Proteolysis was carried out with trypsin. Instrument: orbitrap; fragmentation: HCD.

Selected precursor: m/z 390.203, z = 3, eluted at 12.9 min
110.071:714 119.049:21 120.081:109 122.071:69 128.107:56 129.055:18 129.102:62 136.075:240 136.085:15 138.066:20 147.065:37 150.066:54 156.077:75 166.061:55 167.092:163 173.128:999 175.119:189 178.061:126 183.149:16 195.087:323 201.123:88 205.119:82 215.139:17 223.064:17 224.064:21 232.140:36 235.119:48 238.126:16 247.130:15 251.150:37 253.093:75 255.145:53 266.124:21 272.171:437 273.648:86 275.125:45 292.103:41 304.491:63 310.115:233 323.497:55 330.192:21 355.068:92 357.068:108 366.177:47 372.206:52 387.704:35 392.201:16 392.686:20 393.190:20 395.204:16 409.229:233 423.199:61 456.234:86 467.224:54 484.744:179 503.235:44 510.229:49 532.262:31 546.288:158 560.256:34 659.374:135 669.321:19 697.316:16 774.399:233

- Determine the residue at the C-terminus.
  Arginine [R].

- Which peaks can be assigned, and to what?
  110.071: Imm-H, 167.092: int GH-CO, 173.128: a2, 175.119: y1, 195.087: int GH, 201.123: b2, 205.119: y3++, 235.119: int HP, 247.130: int HH-CO, 251.150: int IH, 253.093: int HD, 255.145: y2-NH3, 272.171: y2, 273.648: y4++, 275.125: int HH, 304.491: y7+++, 310.115: int GHD, 323.497: y8+++, 330.192: y5++, 366.177: int HDI, 387.704: y6++, 392.201: y3-NH3, 395.204: b4, 409.229: y3, 423.199: int LGHD, 456.234: y7++, 484.744: y8++, 503.235: int HDIH, 510.229: b5, 546.288: y4, 659.374: y5, 774.399: y6

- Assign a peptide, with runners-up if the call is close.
  SLGHDIHHPR
Chance of being right: 99%